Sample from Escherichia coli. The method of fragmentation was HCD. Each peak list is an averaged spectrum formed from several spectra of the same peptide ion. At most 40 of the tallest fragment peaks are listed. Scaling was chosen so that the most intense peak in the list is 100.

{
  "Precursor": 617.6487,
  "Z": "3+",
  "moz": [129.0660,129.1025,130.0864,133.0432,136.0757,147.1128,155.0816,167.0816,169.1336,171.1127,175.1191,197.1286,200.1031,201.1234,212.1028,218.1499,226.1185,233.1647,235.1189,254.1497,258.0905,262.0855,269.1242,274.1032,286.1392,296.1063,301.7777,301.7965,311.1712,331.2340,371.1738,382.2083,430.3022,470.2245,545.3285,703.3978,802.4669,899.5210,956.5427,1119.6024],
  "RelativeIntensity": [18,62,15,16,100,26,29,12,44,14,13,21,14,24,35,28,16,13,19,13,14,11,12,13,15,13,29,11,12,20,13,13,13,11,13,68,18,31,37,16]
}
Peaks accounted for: [(147.1128, "y1+ +K"), (218.1499, "y2+ +A"), (331.2340, "y3+ +I"), (430.3022, "y4+ +V"), (545.3285, "y5+ +D"), (703.3978, "y7+ +SA"), (802.4669, "y8+ +V"), (899.5210, "y9+ +P"), (956.5427, "y10+ +G"), (1119.6024, "y11+ +Y"), (129.0660, "b2+ +AG"), (200.1031, "b3+ +A"), (129.1025, "y1-H2O+"), (130.0864, "y1-NH3+"), (201.1234, "y2-NH3+"), (269.1242, "b4-H2O+"), (382.2083, "b5-H2O+"), (155.0816, "int GP"), (169.1336, "int PV-CO"), (197.1286, "int PV"), (254.1497, "int GPV"), (262.0855, "int TC[Carbamidomethyl]"), (274.1032, "int SAD"), (286.1392, "int ADV"), (470.2245, "int PVSAD"), (133.0432, "Imm-C(cam)"), (136.0757, "Imm-Y")]
Putative IDs:
1. AGASLATC[Carbamidomethyl]YGPVSADVIAK (99%)
Modifications: carbamidomethylation on C8
Formula: C80H131N21O27S
Intensity explained: 77%
Bond coverage: 12 of 18
Source protein: 3-deoxy-D-manno-octulosonate 8-phosphate phosphatase KdsC (kdsC, P0ABZ4)
Residues: 4-22
Organism: Escherichia coli
Order not fixed by the main ion series: A1-G2, S4-C8, S13-A14